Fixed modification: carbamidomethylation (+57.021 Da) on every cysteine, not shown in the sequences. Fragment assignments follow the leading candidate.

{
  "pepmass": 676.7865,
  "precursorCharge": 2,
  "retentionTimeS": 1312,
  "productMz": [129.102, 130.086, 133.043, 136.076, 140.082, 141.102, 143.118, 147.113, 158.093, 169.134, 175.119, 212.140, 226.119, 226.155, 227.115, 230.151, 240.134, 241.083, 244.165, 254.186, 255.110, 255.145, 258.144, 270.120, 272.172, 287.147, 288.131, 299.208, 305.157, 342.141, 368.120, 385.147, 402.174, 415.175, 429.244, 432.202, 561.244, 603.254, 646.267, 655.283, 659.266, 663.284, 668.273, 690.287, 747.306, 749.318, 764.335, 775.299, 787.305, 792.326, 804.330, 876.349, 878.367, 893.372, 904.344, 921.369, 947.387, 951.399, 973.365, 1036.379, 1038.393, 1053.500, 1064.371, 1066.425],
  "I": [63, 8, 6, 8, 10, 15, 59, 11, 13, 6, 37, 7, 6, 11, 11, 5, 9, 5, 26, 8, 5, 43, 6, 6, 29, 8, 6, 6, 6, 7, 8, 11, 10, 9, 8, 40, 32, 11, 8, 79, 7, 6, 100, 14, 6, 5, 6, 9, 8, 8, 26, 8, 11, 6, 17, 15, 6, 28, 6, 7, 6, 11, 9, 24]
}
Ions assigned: 175.119 y1 | 272.172 y2 | 432.202 y3 | 561.244 y4 | 690.287 y5 | 804.330 y6 | 951.399 y7 | 1066.425 y8 | 287.147 b2 | 402.174 b3 | 663.284 b5 | 792.326 b6 | 921.369 b7 | 158.093 y1-17 | 255.145 y2-17 | 415.175 y3-17 | 787.305 y6-17 | 603.254 y9-17^2+ | 270.120 b2-17 | 385.147 b3-17 | 775.299 b6-17 | 904.344 b7-17 | 1064.371 b8-17 | 764.335 a6 | 893.372 a7 | 668.273 prec-17^2+ | 133.043 imm(C(cam))
ID: [Carbamyl]-SRDFNEECPR (very high)
Modified residues: carbamylation on the N-terminus
Precursor mass error: +0.7 ppm
Matched intensity: 53%
Protein: Scaffold protein ILK (ILK, Q13418)
Species: Homo sapiens
Measured neutral mass: 1351.558 Da

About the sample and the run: Sample source (organism): Homo sapiens. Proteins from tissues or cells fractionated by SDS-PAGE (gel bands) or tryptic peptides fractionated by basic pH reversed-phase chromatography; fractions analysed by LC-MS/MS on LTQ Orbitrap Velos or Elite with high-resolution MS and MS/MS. Sample details: clinical group: histologically normal; time: fetal; material: testis; extract: basic reversed-phase peptide fractionation; method: basic reversed-phase fractionation, LTQ Orbitrap Elite; fraction: 13. Cleaved with trypsin. Fragmentation mode: HCD.